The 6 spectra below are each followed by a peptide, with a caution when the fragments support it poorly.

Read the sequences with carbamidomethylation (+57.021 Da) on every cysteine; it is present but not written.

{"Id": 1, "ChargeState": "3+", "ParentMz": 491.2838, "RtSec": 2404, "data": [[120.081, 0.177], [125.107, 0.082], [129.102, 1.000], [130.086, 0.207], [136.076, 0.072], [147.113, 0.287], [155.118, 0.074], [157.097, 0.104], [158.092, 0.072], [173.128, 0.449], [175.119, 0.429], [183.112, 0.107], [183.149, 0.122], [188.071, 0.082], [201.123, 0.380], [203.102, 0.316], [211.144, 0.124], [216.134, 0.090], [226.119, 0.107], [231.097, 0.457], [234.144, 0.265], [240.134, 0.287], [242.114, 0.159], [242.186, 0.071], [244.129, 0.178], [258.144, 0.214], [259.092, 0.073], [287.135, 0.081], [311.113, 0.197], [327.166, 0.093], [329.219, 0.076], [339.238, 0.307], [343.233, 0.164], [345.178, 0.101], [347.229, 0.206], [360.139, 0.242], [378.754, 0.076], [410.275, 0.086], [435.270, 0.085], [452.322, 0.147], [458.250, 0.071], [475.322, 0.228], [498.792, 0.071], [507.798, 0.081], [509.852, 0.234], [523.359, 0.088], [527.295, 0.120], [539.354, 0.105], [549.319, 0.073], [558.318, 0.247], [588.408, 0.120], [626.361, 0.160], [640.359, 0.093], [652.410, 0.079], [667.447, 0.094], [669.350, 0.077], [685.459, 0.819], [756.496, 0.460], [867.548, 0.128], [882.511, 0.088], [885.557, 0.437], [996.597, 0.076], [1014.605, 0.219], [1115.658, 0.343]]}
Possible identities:
* LSGVTEEAPLKLSK [high]
Chemical formula: C65H114N16O22 | Protein match: Alpha-1-antitrypsin (SERPINA1, P01009) | Species: Homo sapiens | Order taken from the database: L1-S2
Peaks accounted for:
ion	m/z
y1-H2O	129.102
y1-NH3	130.086
y1	147.113
int(GV)	157.097
a2	173.128
b2-H2O	183.112
int(PL-CO)	183.149
b2	201.123
int(TE-CO)	203.102
int(PL)	211.144
y2-H2O	216.134
int(SGV-H2O)	226.119
int(TE)	231.097
y2	234.144
b3-H2O	240.134
int(LK)	242.186
int(SGV)	244.129
b3	258.144
int(EE)	259.092
y3-H2O	329.219
int(PLK)	339.238
y6^2	343.233
int(SGVT)	345.178
y3	347.229
int(TEE)	360.139
y7^2	378.754
int(APLK)	410.275
int(PLKL)	452.322
y4	475.322
y9-H2O^2	498.792
y9^2	507.798
int(PLKLS)	539.354
y10-H2O^2	549.319
y10^2	558.318
y5	588.408
y6-H2O	667.447
y6	685.459
y7	756.496

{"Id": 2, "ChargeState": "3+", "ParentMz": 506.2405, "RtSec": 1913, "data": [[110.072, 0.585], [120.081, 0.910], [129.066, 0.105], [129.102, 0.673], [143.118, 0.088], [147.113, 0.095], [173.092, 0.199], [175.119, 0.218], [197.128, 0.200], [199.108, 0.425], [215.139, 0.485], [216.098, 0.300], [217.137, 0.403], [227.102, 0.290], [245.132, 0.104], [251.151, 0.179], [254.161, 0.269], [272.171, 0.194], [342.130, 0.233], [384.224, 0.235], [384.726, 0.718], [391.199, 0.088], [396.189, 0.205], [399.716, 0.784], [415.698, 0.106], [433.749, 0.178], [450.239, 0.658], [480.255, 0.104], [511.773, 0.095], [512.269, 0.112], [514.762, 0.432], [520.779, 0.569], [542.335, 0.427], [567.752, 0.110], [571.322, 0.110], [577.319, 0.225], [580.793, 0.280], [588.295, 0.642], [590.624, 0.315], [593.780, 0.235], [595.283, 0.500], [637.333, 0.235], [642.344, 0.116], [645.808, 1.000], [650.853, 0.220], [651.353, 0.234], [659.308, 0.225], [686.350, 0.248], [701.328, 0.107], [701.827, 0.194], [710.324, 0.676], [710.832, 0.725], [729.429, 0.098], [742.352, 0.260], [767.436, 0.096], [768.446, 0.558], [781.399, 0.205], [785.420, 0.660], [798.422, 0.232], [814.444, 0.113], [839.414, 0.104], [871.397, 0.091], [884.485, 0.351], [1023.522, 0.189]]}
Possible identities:
* PEDFETPSGERPR [high]
Chemical formula: C64H97N19O24 | Protein match: General transcription factor 3C polypeptide 2 (GTF3C2, Q8WUA4) | Species: Homo sapiens | Order taken from the database: P7-R11
Peaks accounted for:
ion	m/z
F immonium	120.081
y1	175.119
a2	199.108
b2	227.102
y2-H2O	254.161
y2	272.171
b3	342.130
y7-NH3^2	391.199
y7^2	399.716
y8^2	450.239
y9^2	514.762
y10^2	588.295
y11^2	645.808
y12-H2O^2	701.328
y12^2	710.324
y7-NH3	781.399
y7	798.422

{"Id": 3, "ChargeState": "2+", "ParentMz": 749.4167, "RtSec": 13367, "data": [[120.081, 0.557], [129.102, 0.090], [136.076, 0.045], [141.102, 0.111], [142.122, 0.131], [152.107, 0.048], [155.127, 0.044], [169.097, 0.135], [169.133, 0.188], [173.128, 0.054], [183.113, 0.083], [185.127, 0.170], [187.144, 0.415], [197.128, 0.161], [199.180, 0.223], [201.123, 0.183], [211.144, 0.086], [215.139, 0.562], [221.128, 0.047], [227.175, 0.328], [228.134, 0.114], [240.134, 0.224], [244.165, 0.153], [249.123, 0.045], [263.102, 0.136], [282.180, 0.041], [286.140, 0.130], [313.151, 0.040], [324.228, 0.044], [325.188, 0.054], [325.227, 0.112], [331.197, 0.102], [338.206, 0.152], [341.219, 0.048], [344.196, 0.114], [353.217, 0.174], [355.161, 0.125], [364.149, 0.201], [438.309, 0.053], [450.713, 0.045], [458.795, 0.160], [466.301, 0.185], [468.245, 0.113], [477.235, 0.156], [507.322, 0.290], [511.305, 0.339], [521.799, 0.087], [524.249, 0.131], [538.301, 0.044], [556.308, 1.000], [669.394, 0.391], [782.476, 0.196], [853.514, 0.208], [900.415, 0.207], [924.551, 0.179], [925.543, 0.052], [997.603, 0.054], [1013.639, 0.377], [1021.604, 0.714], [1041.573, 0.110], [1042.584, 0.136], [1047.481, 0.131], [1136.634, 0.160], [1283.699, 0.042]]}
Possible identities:
* LTFDPAALLPGASPK [high]
Chemical formula: C70H112N16O20 | Protein match: CapZ-interacting protein (RCSD1, Q6JBY9) | Species: Homo sapiens | Order taken from the database: L1-T2, P10-A12, P14-K15
Peaks accounted for:
ion	m/z
F immonium	120.081
y1-H2O	129.102
int(PA-CO)	141.102
int(PA)	169.097
int(AL)	185.127
a2	187.144
b2-H2O	197.128
int(LL-CO)	199.180
int(LP)	211.144
b2	215.139
int(TF-CO)	221.128
int(LL)	227.175
int(PAA)	240.134
y2	244.165
int(TF)	249.123
int(FD)	263.102
int(PGAS)	313.151
int(LLP)	324.228
y3	331.197
b3-H2O	344.196
int(PAAL)	353.217
int(DPAA)	355.161
int(TFD)	364.149
int(PAALL)	466.301
b4	477.235
y11^2	511.305
y6-H2O	538.301
y6	556.308
y7	669.394
y8	782.476
y9	853.514
y10	924.551
y11	1021.604
y12	1136.634
y13	1283.699

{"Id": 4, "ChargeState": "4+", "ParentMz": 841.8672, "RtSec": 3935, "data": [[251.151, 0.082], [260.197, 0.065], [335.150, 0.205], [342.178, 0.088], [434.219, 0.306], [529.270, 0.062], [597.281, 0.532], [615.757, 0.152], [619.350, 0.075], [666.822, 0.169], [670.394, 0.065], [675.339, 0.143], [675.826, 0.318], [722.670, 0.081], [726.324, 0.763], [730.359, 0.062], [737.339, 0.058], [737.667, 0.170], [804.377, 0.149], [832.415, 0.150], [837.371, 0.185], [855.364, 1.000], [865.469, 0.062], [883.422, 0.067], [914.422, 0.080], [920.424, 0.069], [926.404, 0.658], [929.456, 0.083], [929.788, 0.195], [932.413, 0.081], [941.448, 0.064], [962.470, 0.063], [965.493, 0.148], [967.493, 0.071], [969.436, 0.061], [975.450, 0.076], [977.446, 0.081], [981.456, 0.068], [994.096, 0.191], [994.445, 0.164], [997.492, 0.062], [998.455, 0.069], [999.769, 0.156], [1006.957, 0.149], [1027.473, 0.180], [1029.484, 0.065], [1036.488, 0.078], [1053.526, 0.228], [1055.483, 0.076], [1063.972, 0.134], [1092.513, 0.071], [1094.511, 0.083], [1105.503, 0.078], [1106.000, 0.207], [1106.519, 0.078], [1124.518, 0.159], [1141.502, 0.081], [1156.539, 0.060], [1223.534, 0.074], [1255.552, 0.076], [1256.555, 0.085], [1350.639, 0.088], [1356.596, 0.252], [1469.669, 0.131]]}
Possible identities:
* RVGQSM[Oxidation]NMGSDFDVFAHITNNTAEEYVCR [low]
* RVGQSMNM[Oxidation]GSDFDVFAHITNNTAEEYVCR [low]
Protein match: Protein-glutamine gamma-glutamyltransferase 2 (TGM2, P21980) | Species: Homo sapiens
Peaks accounted for, taking the likeliest candidate:
ion	m/z
int(HI)	251.151
y2	335.150
y3	434.219
y4	597.281
y5	726.324
b23^3	837.371
y6	855.364
b8	920.424
y7	926.404
y16^2	962.470
b9	977.446
b19^2	1055.483
y9	1141.502
y10	1255.552
y10 13C	1256.555
y11	1356.596
y12	1469.669

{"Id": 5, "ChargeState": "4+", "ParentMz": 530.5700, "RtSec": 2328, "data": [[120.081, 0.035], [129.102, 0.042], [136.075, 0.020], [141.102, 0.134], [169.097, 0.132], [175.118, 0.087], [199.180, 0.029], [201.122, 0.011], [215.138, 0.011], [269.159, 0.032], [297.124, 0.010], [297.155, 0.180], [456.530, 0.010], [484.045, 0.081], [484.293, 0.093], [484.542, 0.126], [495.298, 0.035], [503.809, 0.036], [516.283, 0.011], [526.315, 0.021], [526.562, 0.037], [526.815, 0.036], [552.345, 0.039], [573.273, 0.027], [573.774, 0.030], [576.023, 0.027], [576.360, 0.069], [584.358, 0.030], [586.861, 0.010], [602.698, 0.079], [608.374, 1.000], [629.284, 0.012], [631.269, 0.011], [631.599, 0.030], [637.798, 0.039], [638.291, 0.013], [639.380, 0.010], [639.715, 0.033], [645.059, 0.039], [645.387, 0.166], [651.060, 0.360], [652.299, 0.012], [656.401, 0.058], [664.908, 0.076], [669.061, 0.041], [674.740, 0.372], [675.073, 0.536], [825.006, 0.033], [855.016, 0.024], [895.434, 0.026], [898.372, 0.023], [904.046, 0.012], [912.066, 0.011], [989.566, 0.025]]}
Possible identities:
* PAQPAGLRPPKPPRPASLLR [fairly high]
Chemical formula: C96H163N31O23 | Protein match: DnaJ homolog subfamily B member 6 (DNAJB6, O75190) | Species: Homo sapiens | Order taken from the database: G6-R8, P9-K11, P12-R14, P15-L19
Peaks accounted for:
ion	m/z
a2	141.102
b2	169.097
y1	175.118
int(SL)	201.122
a3	269.159
b3	297.155
y17^4	456.530
y9-NH3^2	495.298
y9^2	503.809
precursor-NH3^4	526.315
precursor-NH3^4 13C	526.562
precursor-NH3^4 13C2	526.815
y15^3	552.345
y16^3	576.023
int(PKPPR)	576.360
y17^3	608.374
y6-NH3	639.380
y18^3	651.060
y6	656.401
y12^2	664.908
y19^3	674.740
y19^3 13C	675.073
y16-NH3^2	855.016
y17^2	912.066

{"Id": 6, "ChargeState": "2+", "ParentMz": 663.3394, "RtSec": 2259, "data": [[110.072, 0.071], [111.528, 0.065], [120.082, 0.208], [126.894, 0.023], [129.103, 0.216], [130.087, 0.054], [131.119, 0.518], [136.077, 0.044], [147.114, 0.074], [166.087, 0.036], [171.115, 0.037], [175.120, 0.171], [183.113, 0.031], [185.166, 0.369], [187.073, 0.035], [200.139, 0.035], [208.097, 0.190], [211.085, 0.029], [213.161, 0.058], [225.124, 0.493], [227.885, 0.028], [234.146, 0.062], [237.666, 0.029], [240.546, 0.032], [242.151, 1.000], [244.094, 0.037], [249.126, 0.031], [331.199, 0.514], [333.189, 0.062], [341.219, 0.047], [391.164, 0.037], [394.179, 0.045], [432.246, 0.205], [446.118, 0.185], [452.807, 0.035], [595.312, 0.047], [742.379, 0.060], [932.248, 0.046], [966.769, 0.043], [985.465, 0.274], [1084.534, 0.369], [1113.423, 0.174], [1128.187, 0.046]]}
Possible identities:
* IQVGGEFYTPSK [high]
Chemical formula: C61H92N14O19 | Protein match: Autoimmune regulator (AIRE, O43918) | Species: Homo sapiens | Order taken from the database: I1-Q2, G4-E6
Peaks accounted for:
ion	m/z
F immonium	120.082
y1-H2O	129.103
y1-NH3	130.087
Y immonium	136.077
y1	147.114
int(GE)	187.073
b2-NH3	225.124
y2	234.146
b2	242.151
int(GGE)	244.094
y3	331.199
b3	341.219
int(GGEF)	391.164
y4	432.246
y5	595.312
y6	742.379
y9	985.465
y10	1084.534

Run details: The sample was obtained from Homo sapiens. The method of fragmentation was HCD.